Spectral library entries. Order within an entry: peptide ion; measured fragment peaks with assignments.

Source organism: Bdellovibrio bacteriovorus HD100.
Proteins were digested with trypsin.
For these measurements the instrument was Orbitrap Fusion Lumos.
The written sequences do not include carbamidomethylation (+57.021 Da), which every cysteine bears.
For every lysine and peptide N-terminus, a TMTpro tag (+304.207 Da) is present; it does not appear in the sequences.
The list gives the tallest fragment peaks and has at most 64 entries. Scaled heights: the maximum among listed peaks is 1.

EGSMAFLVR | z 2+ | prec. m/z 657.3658
- 1152.58 (1.00)
- 1159.60 (0.36)
- 1157.60 (0.32)
- 780.39 (0.23) (b5)
- 927.46 (0.21) (b6)
- 880.47 (0.21) (y8)
- 175.12 (0.18) (y1)
- 1135.56 (0.16)
- 433.27 (0.10)
- 709.35 (0.09) (b4)
- 1040.54 (0.09) (b7)
- 1141.58 (0.07)
- 226.81 (0.07)
- 434.25 (0.06) (b1)
- 1081.55 (0.06)
- 226.83 (0.06)
- 451.32 (0.05)
- 390.70 (0.05)
- 578.31 (0.05) (b3)
- 615.38 (0.04)
- 257.16 (0.04) (y2-NH3)
- 1084.55 (0.04)
- 899.46 (0.04) (a6)
- 387.16 (0.04)
- 893.52 (0.04)
- 1009.52 (0.03)
- 892.51 (0.03)
- 605.38 (0.03) (y5)
- 534.34 (0.03) (y4)
- 233.18 (0.03)
- 274.19 (0.03) (y2)
- 305.22 (0.03) (whole tag)
- 736.41 (0.02) (y6)
- 230.17 (0.02)
- 370.24 (0.02) (y3-NH3)
- 387.27 (0.02) (y3)
- 860.50 (0.02)
- 714.45 (0.02)
- 355.18 (0.02)
- 300.13 (0.02)
- 464.23 (0.02)
- 648.36 (0.02) (prec-H2O 2+)
- 419.26 (0.02)
- 681.35 (0.02) (a4)
- 347.14 (0.02) (internal GSMA)
- 406.26 (0.02) (a1)
- 859.50 (0.01)
- 1063.52 (0.01)
- 569.29 (0.01)
- 766.32 (0.01)
- 261.16 (0.01)
- 546.36 (0.01)
- 978.47 (0.01)
- 683.38 (0.01)
- 233.17 (0.01)
- 510.31 (0.01)
- 752.40 (0.01) (a5)
- 636.35 (0.01)
- 494.21 (0.01)
- 520.77 (0.01)
- 711.40 (0.01)
- 272.14 (0.01)
- 691.33 (0.01) (b4-H2O)
- 517.31 (0.01) (y4-NH3)
Assignment confidence: high, 99%